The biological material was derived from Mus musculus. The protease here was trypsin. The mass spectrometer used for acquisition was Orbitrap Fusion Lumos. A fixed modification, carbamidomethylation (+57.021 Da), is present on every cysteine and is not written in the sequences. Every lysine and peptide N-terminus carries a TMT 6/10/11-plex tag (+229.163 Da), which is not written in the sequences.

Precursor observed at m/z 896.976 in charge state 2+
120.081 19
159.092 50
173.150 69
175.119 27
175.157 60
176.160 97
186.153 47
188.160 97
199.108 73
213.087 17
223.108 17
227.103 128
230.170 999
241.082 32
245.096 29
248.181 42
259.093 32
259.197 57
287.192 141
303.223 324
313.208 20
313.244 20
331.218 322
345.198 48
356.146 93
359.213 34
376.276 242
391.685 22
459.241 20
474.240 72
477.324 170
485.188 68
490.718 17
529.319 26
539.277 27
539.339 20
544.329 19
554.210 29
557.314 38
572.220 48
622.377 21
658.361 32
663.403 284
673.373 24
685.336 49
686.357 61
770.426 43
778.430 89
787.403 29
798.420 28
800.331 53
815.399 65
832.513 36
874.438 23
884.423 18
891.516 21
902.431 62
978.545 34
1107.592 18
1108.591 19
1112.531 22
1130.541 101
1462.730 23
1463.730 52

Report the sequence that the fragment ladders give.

Neutral precursor mass: 1791.937 Da, from m/z 896.976 at charge 2+.

y-ion series, C-terminus onward, starting at 19.018 (water plus a proton):
y1 376.276: +357.258 = K(+229.16)
y2 477.324: +101.048 = T
y3 663.403: +186.079 = W
y4 778.430: +115.027 = D
y5 891.516: +113.086 = L/I
y6 978.545: +87.029 = S
y7 1107.592: +129.047 = E
y 1462.730: +355.138 = an unassigned stretch
Intact peptide (MH+) less the final y ion: 330.21 = T with the terminal +229.16

b-ion series, N-terminus onward, starting at 1.007 (a proton):
b1 331.218: +330.211 = T with the terminal +229.16
b3 557.314: +226.096 = a gap, perhaps E + P
b4 686.357: +129.043 = E
b5 815.399: +129.042 = E
b6 902.431: +87.032 = S
b8 1130.541: +228.110 = a gap, perhaps D + L/I, or E + V, or M + P
Remaining mass between the last b ion and MH+ - H2O: 644.39 = an unassigned stretch

From these steps alone: T[226.096 Da]EESLDWTK. Read L as L or I.

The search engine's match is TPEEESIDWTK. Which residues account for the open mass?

226.096 = PE (calculated 226.095)
Peptide mass: 1791.930 Da (calculated).

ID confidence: 0.99
Peak identities: 230.170 [cleaved tag] | 303.223 [a1] | 331.218 [b1] | 663.403 [y3] | 376.276 [y1] | 477.324 [y2] | 227.103 [int PE] | 1130.541 [b8] | 356.146 [int PEE] | 778.430 [y4] | 199.108 [int PE-CO] | 485.188 [int PEEE] | 815.399 [b5] | 902.431 [b6] | 686.357 [b4] | 159.092 [immonium W] | 572.220 [int PEEES] | 557.314 [b3] | 978.545 [y6] | 259.093 [int EE] | 658.361 [a4] | 241.082 [int EE-H2O] | 787.403 [a5] | 529.319 [a3] | 1462.730 [y10] | 874.438 [a6] | 1112.531 [b8-H2O] | 891.516 [y5] | 1108.591 [y7 iso1] | 1107.592 [y7] | 884.423 [b6-H2O]